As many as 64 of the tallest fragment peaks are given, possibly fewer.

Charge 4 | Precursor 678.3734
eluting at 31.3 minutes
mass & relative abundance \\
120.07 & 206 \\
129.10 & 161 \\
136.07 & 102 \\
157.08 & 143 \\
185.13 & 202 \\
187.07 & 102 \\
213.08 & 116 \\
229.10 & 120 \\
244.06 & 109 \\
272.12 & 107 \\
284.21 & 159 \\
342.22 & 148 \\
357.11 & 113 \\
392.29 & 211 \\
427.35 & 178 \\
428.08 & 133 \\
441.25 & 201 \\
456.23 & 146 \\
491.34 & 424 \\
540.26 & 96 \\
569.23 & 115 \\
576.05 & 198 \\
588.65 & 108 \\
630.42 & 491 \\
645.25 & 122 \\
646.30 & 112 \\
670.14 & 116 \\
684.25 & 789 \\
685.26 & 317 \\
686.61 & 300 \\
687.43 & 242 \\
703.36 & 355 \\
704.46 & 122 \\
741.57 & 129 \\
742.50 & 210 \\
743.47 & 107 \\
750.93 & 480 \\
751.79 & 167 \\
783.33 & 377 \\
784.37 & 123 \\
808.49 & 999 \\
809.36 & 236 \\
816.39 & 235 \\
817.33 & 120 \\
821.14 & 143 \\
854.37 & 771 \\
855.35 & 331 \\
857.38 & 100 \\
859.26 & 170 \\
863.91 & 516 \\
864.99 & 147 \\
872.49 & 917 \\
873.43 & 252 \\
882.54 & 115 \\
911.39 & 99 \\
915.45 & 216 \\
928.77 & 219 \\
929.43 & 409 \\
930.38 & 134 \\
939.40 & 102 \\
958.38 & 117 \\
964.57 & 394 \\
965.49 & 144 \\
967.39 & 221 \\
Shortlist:
1. RAEVLDVALQDQIYDQLAQLRPR - 99%
Modifications: none; Share of listed intensity explained: 57%; Source protein: Inositol-3-phosphate synthase (Inos, O97477); Position in protein: 156-178; Species: Drosophila melanogaster; Measured neutral mass: 2709.464 Da; Residues the ladder does not order: R1-E3, Y14-D15, Q16-L20, P22-R23
Fragment annotation:
| m/z | ion |
|---|---|
| 129.10 | a1 |
| 136.07 | immonium Y |
| 157.08 | y1-H2O |
| 272.12 | y2 |
| 357.11 | b3 |
| 392.29 | b7 2+ |
| 428.08 | y3 |
| 456.23 | b4 |
| 491.34 | y8 2+ |
| 569.23 | b5 |
| 630.42 | y10 2+ |
| 670.14 | b12 2+ |
| 684.25 | b6 |
| 685.26 | b6 iso1 |
| 686.61 | y11 2+ |
| 750.93 | y12 2+ |
| 783.33 | b7 |
| 784.37 | b7 iso1 |
| 808.49 | y13 2+ |
| 854.37 | b8 |
| 855.35 | b8 iso1 |
| 872.49 | y14 2+ |
| 929.43 | b16 2+ or y15 2+ |
| 964.57 | y16 2+ |
| 967.39 | b9 |

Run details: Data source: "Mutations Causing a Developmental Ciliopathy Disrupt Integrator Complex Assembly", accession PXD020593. Species in the dataset: Drosophila melanogaster and Homo sapiens. The sample: strain: S2. Digestion enzyme: trypsin. Tandem mass spectra were obtained on Orbitrap Fusion. The fragment scans are low resolution (about ±0.5 m/z).